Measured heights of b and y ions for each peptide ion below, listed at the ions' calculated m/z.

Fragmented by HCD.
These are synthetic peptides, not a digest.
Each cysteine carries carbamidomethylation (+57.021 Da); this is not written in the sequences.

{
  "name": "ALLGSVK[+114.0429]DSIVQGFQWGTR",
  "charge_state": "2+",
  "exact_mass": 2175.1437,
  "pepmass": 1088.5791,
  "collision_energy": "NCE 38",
  "ms2": [[175.12, 260, "y1"], [185.13, 410, "b2"], [276.17, 90, "y2"], [333.19, 290, "y3"], [442.27, 110, "b5"], [519.27, 320, "y4"], [647.33, 270, "y5"], [794.39, 210, "y6"], [851.42, 780, "y7"], [979.47, 810, "y8"], [1078.54, 1000, "y9"], [1191.63, 280, "y10"], [1278.66, 910, "y11"], [1393.69, 760, "y12"], [1635.82, 380, "y13"], [1734.89, 110, "y14"]]
}

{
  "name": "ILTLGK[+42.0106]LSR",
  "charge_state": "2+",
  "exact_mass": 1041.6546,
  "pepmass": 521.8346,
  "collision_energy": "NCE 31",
  "ms2": [[175.12, 30, "y1"], [227.18, 250, "b2"], [262.15, 40, "y2"], [328.22, 110, "b3"], [358.23, 30, "y6^2+"], [375.24, 50, "y3"], [408.75, 40, "y7^2+"], [545.34, 40, "y4"], [602.36, 510, "y5"], [715.45, 260, "y6"], [816.49, 1000, "y7"], [929.58, 150, "y8"]]
}

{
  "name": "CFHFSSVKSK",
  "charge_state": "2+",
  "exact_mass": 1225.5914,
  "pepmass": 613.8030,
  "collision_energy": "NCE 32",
  "ms2": [[147.11, 730, "y1"], [234.14, 900, "y2"], [308.11, 60, "b2"], [362.24, 290, "y3"], [445.17, 790, "b3"], [460.25, 1000, "y8^2+"], [533.79, 150, "y9^2+"], [540.75, 150, "b9^2+"], [548.34, 80, "y5"], [592.23, 180, "b4"], [635.37, 430, "y6"], [679.27, 150, "b5"], [766.30, 180, "b6"], [782.44, 670, "y7"], [865.37, 230, "b7"], [919.50, 480, "y8"], [993.46, 160, "b8"], [1080.49, 180, "b9"]]
}

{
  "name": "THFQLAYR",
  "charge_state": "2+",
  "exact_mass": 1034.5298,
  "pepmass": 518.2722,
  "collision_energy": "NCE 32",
  "ms2": [[175.12, 60, "y1"], [239.11, 460, "b2"], [338.18, 20, "y2"], [386.18, 130, "b3"], [409.22, 50, "y3"], [467.75, 230, "y7^2+"], [514.24, 30, "b4"], [522.30, 100, "y4"], [650.36, 340, "y5"], [797.43, 1000, "y6"]]
}

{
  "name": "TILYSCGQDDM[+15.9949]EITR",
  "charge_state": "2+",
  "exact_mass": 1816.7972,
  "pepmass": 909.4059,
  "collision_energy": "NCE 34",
  "ms2": [[175.12, 240, "y1"], [215.14, 1000, "b2"], [276.17, 170, "y2"], [328.22, 260, "b3"], [389.25, 110, "y3"], [518.29, 70, "y4"], [665.33, 110, "y5"], [780.36, 100, "y6"], [895.38, 120, "y7"], [1023.44, 40, "y8"], [1080.46, 140, "y9"], [1240.49, 80, "y10"], [1327.53, 110, "y11"], [1490.59, 20, "y12"]]
}

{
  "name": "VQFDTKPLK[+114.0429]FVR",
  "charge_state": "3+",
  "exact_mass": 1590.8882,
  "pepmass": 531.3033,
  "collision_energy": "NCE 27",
  "ms2": [[175.12, 40, "y1"], [228.13, 220, "b2"], [421.26, 30, "y3"], [437.27, 40, "y6^2+"], [501.32, 40, "y7^2+"], [551.84, 190, "y8^2+"], [609.35, 150, "y9^2+"], [682.89, 1000, "y10^2+"], [746.92, 110, "y11^2+"], [776.48, 10, "y5"], [873.53, 240, "y6"]]
}

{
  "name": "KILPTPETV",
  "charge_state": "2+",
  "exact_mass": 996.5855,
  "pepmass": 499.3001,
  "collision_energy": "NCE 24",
  "ms2": [[118.09, 280, "y1"], [219.13, 650, "y2"], [242.19, 90, "b2"], [325.72, 20, "b6^2+"], [348.18, 20, "y3"], [355.27, 1000, "b3"], [390.24, 70, "b7^2+"], [440.76, 210, "b8^2+"], [445.23, 730, "y4"], [452.32, 40, "b4"], [546.28, 80, "y5"], [553.37, 620, "b5"], [643.33, 1000, "y6"], [650.42, 20, "b6"], [756.41, 150, "y7"], [779.47, 880, "b7"], [880.51, 570, "b8"]]
}

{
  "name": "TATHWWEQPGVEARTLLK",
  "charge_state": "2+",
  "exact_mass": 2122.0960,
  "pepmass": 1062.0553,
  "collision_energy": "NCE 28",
  "ms2": [[411.20, 380, "b4"], [597.28, 490, "b5"], [701.47, 200, "y6"], [783.36, 200, "b6"], [830.51, 100, "y7"], [856.96, 90, "y14^2+"], [875.92, 70, "b15^2+"], [912.40, 320, "b7"], [925.49, 380, "y15^2+"], [932.46, 190, "b16^2+"], [976.01, 190, "y16^2+"], [989.00, 230, "b17^2+"], [1040.46, 470, "b8"], [1083.65, 1000, "y10"], [1211.71, 350, "y11"], [1293.60, 70, "b11"], [1340.75, 330, "y12"], [1526.83, 500, "y13"], [1712.91, 380, "y14"]]
}

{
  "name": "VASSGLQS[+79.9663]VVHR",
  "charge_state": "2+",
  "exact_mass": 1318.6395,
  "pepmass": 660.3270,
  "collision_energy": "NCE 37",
  "ms2": [[171.11, 560, "b2"], [175.12, 1000, "y1"], [258.14, 260, "b3"], [312.18, 410, "y2"], [411.25, 370, "y3"], [510.31, 200, "y4"], [677.31, 90, "y5"]]
}

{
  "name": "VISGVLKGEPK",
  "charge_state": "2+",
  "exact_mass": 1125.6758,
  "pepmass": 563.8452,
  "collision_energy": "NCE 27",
  "ms2": [[147.11, 40, "y1"], [213.16, 290, "b2"], [244.17, 400, "y2"], [300.19, 50, "b3"], [357.21, 60, "b4"], [414.25, 40, "y8^2+"], [430.23, 70, "y4"], [456.28, 60, "b5"], [457.77, 460, "y9^2+"], [514.31, 240, "y10^2+"], [558.32, 80, "y5"], [569.37, 30, "b6"], [671.41, 200, "y6"], [770.48, 40, "y7"], [827.50, 130, "y8"], [883.52, 260, "b9"], [914.53, 1000, "y9"], [1027.61, 20, "y10"]]
}